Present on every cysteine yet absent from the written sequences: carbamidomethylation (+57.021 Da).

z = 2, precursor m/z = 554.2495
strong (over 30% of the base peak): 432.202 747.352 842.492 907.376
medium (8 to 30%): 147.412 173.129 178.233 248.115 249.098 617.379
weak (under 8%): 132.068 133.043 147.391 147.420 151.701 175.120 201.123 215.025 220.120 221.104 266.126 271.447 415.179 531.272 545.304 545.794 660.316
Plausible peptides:
* SLCSEVPCR - 99%
Modified residues: only the fixed ones
Calculated monoisotopic mass: 1106.4849 Da
Precursor mass error: -0.4 ppm
Share of listed intensity explained: 42%
Backbone bonds with an ion: 6 of 8
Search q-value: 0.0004
Protein: Ferrochelatase (LOC113508950, A0A7E5X5E8)
Species: Trichoplusia ni
Residues the ladder does not order: S1-L2, P7-C8
Marked peaks: y6 at 747.35, y7 at 907.38, y3 at 432.20, a2 at 173.13, y5 at 660.32, immonium C(cam) at 133.04, y4 at 531.27, b2 at 201.12, y3-NH3 at 415.18, y1 at 175.12

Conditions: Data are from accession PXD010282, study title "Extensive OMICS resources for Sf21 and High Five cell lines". Species listed for the study: Spodoptera frugiperda and Trichoplusia ni. Sample conditions: strain: High Five; material: cells; extract: tryptic peptides, high pH reversed-phase prefractionated; method: MaxQuant Andromeda peak list, HCD FTMS. The digestion used trypsin. Fragment m/z values are singly charged equivalents where a charge could be assigned, and as recorded otherwise.